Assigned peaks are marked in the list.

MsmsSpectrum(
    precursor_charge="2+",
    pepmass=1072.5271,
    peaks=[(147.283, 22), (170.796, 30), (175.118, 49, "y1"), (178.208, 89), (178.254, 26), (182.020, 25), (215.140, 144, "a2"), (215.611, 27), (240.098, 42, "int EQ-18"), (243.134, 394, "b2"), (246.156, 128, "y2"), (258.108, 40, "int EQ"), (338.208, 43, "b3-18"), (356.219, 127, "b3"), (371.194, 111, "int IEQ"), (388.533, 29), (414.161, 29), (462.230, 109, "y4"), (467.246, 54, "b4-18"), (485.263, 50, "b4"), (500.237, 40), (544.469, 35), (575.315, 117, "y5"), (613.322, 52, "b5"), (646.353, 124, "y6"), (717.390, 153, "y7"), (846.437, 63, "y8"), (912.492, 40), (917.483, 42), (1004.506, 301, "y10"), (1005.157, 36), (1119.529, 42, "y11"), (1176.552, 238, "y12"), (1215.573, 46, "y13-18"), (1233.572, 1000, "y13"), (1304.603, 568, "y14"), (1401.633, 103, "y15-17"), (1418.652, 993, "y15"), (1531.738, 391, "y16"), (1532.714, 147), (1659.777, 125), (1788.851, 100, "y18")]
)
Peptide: ELIEQLNAGGDSAEAALSEAR
Chance of being right: 99%
Modified residues: none | Calculated monoisotopic mass: 2143.0393 Da | Precursor mass error: +0.2 ppm | Matched intensity: 88% | Bond coverage: 17 of 20 | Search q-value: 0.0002 | From protein: Uncharacterized protein C05D11.1-like (LOC113501061, A0A7E5WAX2) | Residues: 715-735 | Species: Trichoplusia ni | Order not fixed by the main ion series: E1-L2, S12-A13, S18-E19

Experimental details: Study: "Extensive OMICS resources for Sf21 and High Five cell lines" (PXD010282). The study covers Spodoptera frugiperda and Trichoplusia ni. Experimental condition: strain: High Five; material: cells; extract: tryptic peptides, high pH reversed-phase prefractionated; method: MaxQuant Andromeda peak list, HCD FTMS. Enzyme: trypsin. Fragment m/z values are singly charged equivalents where a charge could be assigned, and as recorded otherwise.